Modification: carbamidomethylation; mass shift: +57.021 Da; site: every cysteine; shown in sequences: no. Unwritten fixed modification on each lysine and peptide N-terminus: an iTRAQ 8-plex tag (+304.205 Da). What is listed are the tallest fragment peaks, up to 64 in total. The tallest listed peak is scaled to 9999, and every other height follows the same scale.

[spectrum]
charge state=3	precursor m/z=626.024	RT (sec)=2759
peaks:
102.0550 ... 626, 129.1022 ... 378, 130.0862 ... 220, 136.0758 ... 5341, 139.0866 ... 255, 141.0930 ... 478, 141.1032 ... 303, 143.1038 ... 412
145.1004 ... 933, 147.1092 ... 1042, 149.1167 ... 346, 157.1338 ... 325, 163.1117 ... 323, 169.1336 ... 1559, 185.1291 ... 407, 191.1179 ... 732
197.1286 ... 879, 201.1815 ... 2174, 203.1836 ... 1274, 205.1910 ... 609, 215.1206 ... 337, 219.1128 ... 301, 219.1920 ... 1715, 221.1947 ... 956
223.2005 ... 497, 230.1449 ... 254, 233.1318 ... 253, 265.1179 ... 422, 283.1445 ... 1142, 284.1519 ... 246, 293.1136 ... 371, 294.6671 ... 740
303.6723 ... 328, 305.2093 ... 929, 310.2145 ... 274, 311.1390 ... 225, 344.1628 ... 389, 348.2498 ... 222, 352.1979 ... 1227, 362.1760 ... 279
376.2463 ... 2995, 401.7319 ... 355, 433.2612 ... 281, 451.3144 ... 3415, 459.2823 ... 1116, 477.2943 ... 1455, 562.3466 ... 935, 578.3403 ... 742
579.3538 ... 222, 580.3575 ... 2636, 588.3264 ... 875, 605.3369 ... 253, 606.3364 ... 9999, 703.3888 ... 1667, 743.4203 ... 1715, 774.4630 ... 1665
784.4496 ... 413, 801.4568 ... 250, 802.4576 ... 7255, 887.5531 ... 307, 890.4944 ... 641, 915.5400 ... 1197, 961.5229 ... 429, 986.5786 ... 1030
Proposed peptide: ATEPVIAFYEK
Reliability: 99%
Competing matches: none close
PTMs: only the fixed ones
Formula: C74[13C]14H138N18[15N]2O24
Bonds covered: 10 of 10
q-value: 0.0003
Peak identities:
m/z 102.0550: E immonium
m/z 136.0758: Y immonium
m/z 157.1338: int(IA-CO)
m/z 169.1336: int(PV-CO)
m/z 185.1291: int(IA)
m/z 191.1179: int(AF-CO)
m/z 197.1286: int(PV)
m/z 219.1128: int(AF)
m/z 265.1179: int(YE-CO)
m/z 283.1445: int(FY-CO)
m/z 293.1136: int(YE)
m/z 305.2093: tag ion
m/z 311.1390: int(FY)
m/z 348.2498: a1
m/z 376.2463: b1
m/z 451.3144: y1
m/z 459.2823: b2-H2O
m/z 477.2943: b2
m/z 562.3466: y2-H2O
m/z 578.3403: a3
m/z 580.3575: y2
m/z 588.3264: b3-H2O
m/z 606.3364: b3
m/z 703.3888: b4
m/z 743.4203: y3
m/z 774.4630: a5
m/z 784.4496: b5-H2O
m/z 802.4576: b5
m/z 890.4944: y4
m/z 915.5400: b6
m/z 961.5229: y5
m/z 986.5786: b7

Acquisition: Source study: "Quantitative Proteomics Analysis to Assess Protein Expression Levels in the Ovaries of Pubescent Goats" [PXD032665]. The sample originates from Capra hircus. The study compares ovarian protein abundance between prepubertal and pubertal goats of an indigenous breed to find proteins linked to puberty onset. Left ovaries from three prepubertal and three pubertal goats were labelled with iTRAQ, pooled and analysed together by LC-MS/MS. Recorded for this sample: strain: Anhui white goat; material: ovary; itraq mix: prepubertal and pubertal ovaries. Digest: trypsin. Spectra were acquired on Q Exactive HF.